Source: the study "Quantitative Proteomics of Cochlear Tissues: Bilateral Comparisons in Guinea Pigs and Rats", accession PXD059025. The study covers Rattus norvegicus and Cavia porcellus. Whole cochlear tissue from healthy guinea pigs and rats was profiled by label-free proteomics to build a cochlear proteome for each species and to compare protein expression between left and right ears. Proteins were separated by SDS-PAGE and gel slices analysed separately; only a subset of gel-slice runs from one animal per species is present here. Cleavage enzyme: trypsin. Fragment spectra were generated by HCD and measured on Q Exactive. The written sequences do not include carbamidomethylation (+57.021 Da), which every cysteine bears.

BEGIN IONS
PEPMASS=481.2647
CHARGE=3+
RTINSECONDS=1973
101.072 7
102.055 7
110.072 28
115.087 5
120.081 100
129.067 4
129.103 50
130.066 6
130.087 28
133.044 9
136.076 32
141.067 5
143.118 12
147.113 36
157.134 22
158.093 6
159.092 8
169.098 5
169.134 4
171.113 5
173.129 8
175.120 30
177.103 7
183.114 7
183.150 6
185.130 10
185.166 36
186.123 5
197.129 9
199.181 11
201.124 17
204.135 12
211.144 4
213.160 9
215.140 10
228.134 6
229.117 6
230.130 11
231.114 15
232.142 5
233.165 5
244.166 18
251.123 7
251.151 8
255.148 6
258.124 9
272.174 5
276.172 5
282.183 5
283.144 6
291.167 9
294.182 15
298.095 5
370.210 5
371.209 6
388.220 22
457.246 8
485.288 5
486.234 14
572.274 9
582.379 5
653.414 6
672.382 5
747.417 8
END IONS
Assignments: y1 +K at 147.113 | y2 +G at 204.135 | y3 +S at 291.167 | y4 +P at 388.220 | b2 +VL at 213.160 | y1-H2O at 129.103 | y1-NH3 at 130.087 | y2-H2O at 186.123 | y4-H2O at 370.210 | a2 at 185.166 | imm. H at 110.072 | imm. F at 120.081 | imm. C(cam) at 133.044
Peptide call: VLGFCHLNLPSGK
Certainty: secure, 99%
Mods: only the fixed ones; Calculated monoisotopic mass: 1440.7548 Da; Error: +12.1 ppm; Matched intensity: 44%; Bonds covered: 5 of 12; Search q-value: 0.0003; Protein: Sodium/potassium-transporting ATPase subunit alpha (ATP1A2, A0A286XUZ1); Observed mass: 1440.772 Da